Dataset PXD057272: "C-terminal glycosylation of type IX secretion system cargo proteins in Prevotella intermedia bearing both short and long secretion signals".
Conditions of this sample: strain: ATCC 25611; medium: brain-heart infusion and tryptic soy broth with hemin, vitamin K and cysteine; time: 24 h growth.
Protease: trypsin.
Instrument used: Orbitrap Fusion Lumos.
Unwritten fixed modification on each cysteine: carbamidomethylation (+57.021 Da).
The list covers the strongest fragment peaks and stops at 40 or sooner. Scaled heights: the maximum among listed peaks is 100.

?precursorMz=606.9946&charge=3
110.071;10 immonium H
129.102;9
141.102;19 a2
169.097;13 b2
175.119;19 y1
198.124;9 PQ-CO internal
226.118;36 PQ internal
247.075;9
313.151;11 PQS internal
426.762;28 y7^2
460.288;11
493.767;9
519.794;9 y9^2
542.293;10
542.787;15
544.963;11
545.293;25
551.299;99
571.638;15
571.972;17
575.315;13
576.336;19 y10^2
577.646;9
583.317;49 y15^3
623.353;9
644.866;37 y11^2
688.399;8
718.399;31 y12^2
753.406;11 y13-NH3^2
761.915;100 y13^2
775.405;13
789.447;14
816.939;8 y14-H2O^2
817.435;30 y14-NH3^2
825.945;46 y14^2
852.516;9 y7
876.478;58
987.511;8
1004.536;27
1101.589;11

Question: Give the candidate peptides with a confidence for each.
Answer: APQSFHLADILSAHRR
Est. probability: 0.99
Another precursor seems to contribute: IPQSTIDAITR [z=2] - y4 460.29, y5 575.32, y6 688.40, y7 789.45, y8 876.48, y9 1004.54, y10 1101.59